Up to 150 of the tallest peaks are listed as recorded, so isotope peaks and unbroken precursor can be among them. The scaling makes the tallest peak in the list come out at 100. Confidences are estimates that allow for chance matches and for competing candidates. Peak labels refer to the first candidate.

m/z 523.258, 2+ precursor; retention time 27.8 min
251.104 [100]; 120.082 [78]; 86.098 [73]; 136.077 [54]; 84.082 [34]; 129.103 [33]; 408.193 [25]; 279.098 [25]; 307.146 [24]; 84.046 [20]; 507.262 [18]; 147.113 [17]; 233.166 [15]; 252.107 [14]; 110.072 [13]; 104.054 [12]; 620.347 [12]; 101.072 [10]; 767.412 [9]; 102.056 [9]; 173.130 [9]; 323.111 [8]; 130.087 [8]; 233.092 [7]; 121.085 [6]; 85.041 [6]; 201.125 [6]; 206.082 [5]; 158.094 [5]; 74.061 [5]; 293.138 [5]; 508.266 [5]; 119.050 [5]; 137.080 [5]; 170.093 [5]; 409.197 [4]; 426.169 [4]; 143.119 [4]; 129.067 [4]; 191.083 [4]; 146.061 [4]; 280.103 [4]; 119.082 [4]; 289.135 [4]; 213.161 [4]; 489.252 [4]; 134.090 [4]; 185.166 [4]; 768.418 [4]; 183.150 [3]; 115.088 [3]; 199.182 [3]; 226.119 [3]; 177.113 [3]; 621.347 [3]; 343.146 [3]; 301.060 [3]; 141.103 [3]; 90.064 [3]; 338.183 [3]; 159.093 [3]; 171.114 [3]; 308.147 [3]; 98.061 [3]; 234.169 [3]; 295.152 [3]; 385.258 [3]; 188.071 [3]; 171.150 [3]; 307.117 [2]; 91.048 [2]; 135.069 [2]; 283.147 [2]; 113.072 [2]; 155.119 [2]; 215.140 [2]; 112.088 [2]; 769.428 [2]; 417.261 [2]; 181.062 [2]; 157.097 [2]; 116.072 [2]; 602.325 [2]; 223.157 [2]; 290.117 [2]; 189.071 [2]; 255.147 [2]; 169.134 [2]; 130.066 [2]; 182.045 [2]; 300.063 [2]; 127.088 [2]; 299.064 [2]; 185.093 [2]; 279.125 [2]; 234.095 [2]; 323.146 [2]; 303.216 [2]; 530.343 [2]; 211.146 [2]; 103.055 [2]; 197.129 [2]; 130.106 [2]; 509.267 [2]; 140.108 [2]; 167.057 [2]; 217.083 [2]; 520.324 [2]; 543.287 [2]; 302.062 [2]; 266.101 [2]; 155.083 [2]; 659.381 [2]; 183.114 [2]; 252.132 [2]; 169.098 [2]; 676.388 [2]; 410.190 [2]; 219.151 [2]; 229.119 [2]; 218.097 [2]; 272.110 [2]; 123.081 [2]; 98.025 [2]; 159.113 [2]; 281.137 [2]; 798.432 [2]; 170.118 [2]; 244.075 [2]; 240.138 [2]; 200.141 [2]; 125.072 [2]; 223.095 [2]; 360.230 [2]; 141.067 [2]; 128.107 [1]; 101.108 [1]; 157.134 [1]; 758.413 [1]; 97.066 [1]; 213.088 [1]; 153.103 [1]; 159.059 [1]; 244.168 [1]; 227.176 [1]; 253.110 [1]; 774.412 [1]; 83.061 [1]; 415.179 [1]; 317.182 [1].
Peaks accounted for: 251.104 is a2, 120.082 is imm. F, 86.098 is imm. L/I, 136.077 is imm. Y, 84.082 is imm. K-NH3, 129.103 is y1-H2O, 408.193 is y3, 279.098 is b2, 307.146 is y2, 507.262 is y4, 147.113 is y1, 252.107 is a2 isotope, 620.347 is y5, 767.412 is y6, 173.130 is VT-CO internal, 130.087 is y1-NH3, 121.085 is imm. F isotope, 201.125 is VT internal, 74.061 is imm. T, 508.266 is y4 isotope, 137.080 is imm. Y isotope, 409.197 is y3 isotope, 426.169 is b3, 280.103 is b2 isotope, 289.135 is y2-H2O, 213.161 is IV internal, 489.252 is y4-H2O, 185.166 is IV-CO internal, 768.418 is y6 isotope, 621.347 is y5 isotope, 308.147 is y2 isotope, 769.428 is y6 2nd isotope, 290.117 is y2-NH3, 130.106 is y1-H2O isotope, 509.267 is y4 2nd isotope, 183.114 is VT-H2O internal, 360.230 is FIV internal, 101.108 is imm. K, 253.110 is a2 2nd isotope
Possible sequences:
1) DYFIVTC[Carbamidomethyl]K	high
Mods: carbamidomethylation on C7; Elemental formula: C48H72N10O14S; Monoisotopic mass: 1044.4950 Da; Intensity explained: 64%; Bond coverage: 6 of 7; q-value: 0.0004; Source protein: Complement C1r-A subcomponent (C1ra, Q8CG16); Species: Mus musculus; Observed mass: 1044.501 Da

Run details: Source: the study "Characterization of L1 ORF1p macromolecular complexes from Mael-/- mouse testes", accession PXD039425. The sample derives from Mus musculus. Sample details: strain: C57BL/6; material: testis extract; genotype: Mael knockout; time: 3 months of age; treatment: anti-ORF1p immunoprecipitation; rnase treatment: none. Cleavage enzyme: trypsin. Instrument: Q Exactive; fragmentation: HCD.